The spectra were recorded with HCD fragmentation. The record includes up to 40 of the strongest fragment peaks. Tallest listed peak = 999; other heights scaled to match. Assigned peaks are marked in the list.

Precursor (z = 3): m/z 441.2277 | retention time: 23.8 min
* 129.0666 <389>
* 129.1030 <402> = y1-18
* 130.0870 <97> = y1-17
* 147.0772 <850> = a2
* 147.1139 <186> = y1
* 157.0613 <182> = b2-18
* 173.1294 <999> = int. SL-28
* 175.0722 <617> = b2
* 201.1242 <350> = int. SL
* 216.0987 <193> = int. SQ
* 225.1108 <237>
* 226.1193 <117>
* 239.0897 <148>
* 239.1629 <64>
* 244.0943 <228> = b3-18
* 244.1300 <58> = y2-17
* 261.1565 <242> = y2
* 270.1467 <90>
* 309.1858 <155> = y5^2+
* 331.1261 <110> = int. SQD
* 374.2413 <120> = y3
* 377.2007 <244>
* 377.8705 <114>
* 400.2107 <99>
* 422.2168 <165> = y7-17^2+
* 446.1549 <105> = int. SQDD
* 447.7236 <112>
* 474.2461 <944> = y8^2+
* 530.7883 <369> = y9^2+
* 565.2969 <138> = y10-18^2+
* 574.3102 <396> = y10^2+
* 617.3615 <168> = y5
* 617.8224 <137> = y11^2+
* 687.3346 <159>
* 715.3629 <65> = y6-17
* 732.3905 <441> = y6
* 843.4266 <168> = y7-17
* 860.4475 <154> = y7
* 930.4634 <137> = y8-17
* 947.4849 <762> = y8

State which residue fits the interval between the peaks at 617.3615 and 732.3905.
Observed difference: 115.0290. Matching residue: aspartate (D). Residue mass: 115.0269.

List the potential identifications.
SSSLSQDDKINK
How sure: 99%

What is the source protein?
Centrosomal protein of 162 kDa (CEP162, Q5TB80), residues 456 to 467.

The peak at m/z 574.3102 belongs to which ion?
At m/z 574.3102 the ion is y10^2+, which denotes the last 10 residues (SLSQDDKINK), charge 2+.

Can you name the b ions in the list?
b2.